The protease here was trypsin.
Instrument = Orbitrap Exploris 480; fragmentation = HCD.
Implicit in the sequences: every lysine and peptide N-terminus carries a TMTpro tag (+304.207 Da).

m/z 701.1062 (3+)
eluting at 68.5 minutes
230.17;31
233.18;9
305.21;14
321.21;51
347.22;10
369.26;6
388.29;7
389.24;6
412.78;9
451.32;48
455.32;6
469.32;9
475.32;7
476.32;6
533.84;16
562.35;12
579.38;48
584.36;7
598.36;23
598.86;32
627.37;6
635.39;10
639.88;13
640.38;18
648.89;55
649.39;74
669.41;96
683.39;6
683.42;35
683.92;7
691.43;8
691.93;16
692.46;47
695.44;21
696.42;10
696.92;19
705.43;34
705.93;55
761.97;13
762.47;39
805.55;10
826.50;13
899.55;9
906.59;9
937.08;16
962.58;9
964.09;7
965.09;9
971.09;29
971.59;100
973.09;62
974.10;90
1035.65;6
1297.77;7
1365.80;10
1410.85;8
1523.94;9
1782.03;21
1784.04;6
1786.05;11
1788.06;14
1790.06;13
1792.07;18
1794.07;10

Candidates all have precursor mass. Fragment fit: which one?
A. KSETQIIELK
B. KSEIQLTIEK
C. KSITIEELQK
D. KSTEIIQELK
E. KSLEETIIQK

The peptide is KSLEETIIQK (E).

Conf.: secure
Fragment assignments:
305.21	cleaved tag
369.26	b1++
412.78	b2++
451.32	y1+
469.32	b3++
533.84	b4++
562.35	y2-NH3+
579.38	y2+
598.36	b5++
598.86	b5++ iso1
639.88	b6-H2O++
640.38	b6-H2O++ iso1
648.89	b6++
649.39	b6++ iso1
692.46	y3+
695.44	precursor-NH3+++
696.42	b7-H2O++
705.43	b7++
705.93	b7++ iso1
761.97	b8++
805.55	y4+
906.59	y5+